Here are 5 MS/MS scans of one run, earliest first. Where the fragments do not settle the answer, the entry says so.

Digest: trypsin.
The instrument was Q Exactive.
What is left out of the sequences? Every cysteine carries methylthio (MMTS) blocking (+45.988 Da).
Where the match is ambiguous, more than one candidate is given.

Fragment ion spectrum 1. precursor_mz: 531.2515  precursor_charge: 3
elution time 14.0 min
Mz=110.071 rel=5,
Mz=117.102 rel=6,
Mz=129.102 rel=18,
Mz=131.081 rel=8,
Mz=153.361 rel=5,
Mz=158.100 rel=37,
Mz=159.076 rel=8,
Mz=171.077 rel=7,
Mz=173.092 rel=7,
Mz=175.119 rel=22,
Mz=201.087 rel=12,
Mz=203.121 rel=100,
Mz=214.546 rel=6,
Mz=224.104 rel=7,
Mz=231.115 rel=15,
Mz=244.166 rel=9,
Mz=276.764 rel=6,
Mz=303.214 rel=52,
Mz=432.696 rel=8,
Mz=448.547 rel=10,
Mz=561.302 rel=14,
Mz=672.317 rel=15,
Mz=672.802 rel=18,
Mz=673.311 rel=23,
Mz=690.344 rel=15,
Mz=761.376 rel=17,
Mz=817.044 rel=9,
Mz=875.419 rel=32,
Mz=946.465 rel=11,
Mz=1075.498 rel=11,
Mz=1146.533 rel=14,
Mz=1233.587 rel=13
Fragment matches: 131.081 (SA-CO internal) | 159.076 (SA internal) | 173.092 (AE-CO internal) | 175.119 (y1) | 201.087 (AE internal) | 203.121 (a2) | 231.115 (b2) | 303.214 (y2) | 561.302 (y4) | 672.317 (y12-H2O²⁺) | 672.802 (y12-NH3²⁺) | 673.311 (y5-NH3) | 690.344 (y5) | 761.376 (y6) | 875.419 (y7) | 946.465 (y8) | 1075.498 (y9) | 1146.533 (y10) | 1233.587 (y11)
Putative peptide: MVQSAEANAEE(me)DKR (0.60) or MVQSAEANAEED(me)KR (0.25)
Neutral mass: 1590.733 Da

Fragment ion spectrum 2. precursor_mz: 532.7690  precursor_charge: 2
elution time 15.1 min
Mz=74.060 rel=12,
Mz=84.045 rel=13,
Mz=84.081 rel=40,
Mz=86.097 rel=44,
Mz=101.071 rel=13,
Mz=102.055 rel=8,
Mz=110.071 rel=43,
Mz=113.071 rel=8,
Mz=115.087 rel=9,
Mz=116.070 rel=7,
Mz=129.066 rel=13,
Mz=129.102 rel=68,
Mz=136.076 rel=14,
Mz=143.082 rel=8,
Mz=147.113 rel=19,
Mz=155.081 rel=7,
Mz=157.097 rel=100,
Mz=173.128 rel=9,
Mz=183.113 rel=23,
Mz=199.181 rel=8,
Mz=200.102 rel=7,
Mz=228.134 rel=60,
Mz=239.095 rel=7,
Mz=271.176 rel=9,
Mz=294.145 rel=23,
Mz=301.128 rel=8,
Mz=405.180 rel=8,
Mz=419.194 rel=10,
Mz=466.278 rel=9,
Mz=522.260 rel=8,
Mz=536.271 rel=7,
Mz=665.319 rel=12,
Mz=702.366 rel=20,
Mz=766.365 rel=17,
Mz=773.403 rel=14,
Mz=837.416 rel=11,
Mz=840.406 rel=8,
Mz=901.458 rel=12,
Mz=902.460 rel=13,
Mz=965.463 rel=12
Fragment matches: 74.060 (imm. T) | 84.045 (imm. E-H2O) | 84.081 (imm. K-NH3) | 101.071 (GA-CO internal) | 102.055 (imm. E) | 115.087 (AA-CO internal) | 129.066 (GA internal) | 129.102 (a2) | 143.082 (AA internal) | 147.113 (y1) | 157.097 (b2) | 200.102 (GAA internal) | 228.134 (b3) | 294.145 (y2) | 405.180 (y3-H2O) | 522.260 (y4) | 665.319 (y5) | 702.366 (y6-CH4SO) | 766.365 (y6) | 773.403 (y7-CH4SO) | 901.458 (y9-CH4SO) | 902.460 (y9-CH4SO+i) | 965.463 (y9)
Putative peptide: VGAATE(me)VEM(ox)K (0.65) or VGAATEVE(me)M(ox)K (0.25)
Neutral mass: 1063.523 Da

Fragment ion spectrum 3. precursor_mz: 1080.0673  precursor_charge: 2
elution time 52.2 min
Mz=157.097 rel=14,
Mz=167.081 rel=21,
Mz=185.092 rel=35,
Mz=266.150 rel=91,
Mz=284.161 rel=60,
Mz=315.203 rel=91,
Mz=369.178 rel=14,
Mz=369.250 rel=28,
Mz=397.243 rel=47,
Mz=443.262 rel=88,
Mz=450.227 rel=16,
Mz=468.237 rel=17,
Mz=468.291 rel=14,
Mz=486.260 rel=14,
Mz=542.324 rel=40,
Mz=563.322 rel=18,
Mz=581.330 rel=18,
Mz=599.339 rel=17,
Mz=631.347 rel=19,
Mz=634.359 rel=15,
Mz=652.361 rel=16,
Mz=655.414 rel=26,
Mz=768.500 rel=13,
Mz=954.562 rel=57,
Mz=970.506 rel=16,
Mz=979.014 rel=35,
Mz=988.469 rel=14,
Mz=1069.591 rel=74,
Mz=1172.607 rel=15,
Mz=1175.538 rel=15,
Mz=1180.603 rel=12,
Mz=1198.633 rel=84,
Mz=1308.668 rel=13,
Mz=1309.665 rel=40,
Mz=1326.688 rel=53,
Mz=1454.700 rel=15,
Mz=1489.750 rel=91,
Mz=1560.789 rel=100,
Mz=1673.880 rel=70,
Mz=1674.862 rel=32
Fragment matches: 157.097 (VG internal) | 185.092 (b2-H2O) | 266.150 (PSV-H2O internal) | 284.161 (PSV internal) | 315.203 (y3) | 369.178 (b4-H2O) | 397.243 (PSVI internal) | 443.262 (y5) | 486.260 (b5) | 542.324 (y6) | 581.330 (b6-H2O) | 599.339 (b6) | 631.347 (PSVIAY internal) | 652.361 (b7-H2O) | 655.414 (y7) | 768.500 (y8) | 954.562 (y10) | 970.506 (y19-NH3²⁺) | 979.014 (y19²⁺) | 1069.591 (y11) | 1198.633 (y12) | 1308.668 (y13-H2O) | 1309.665 (y13-NH3) | 1326.688 (y13) | 1489.750 (y14) | 1560.789 (y15) | 1673.880 (y16)
Putative peptide: TTPSVIAYQEN(deam)GEILVGAPAK (0.99)
Modifications: deamidation on N11
Precursor error: +2.0 ppm
Bonds covered: 13 of 20
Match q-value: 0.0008
Neutral mass: 2158.120 Da
Residues the ladder does not order: P3-V5, G12-E13, G17-A18, P19-K21

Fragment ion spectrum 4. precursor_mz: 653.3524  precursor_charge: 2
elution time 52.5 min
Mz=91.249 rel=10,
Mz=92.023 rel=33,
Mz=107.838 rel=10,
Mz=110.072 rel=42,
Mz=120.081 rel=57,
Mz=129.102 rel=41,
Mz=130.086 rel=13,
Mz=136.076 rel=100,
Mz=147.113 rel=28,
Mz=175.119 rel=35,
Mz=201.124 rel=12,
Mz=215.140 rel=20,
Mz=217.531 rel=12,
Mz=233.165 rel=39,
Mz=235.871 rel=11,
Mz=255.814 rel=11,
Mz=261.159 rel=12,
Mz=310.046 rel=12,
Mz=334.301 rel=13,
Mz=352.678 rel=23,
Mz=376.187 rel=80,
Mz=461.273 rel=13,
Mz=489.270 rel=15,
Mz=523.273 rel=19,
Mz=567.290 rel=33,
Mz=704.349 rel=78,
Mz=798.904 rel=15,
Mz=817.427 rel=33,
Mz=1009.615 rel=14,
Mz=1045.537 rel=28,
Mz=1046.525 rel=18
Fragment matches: nothing assigned
Putative peptide: no peptide assigned
Neutral mass: 1304.690 Da

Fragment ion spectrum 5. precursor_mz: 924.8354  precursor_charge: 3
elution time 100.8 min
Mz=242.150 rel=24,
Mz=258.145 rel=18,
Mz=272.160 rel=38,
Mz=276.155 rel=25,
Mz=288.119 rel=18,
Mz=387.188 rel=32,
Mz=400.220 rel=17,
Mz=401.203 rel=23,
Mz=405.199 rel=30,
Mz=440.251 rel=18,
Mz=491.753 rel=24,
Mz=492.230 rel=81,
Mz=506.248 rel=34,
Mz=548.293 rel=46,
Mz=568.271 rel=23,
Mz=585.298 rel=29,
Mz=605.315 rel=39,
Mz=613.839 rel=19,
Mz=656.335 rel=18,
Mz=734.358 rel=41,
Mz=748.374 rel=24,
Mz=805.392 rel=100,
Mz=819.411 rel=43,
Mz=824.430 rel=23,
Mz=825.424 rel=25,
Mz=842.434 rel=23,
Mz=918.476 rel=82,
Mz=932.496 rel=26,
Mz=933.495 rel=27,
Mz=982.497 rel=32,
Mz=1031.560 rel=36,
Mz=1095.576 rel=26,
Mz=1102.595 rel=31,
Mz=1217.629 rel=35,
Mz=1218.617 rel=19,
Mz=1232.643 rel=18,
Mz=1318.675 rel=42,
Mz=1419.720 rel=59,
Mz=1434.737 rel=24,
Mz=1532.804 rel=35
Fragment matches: nothing assigned
Putative peptide: no confident match
Neutral mass: 2771.484 Da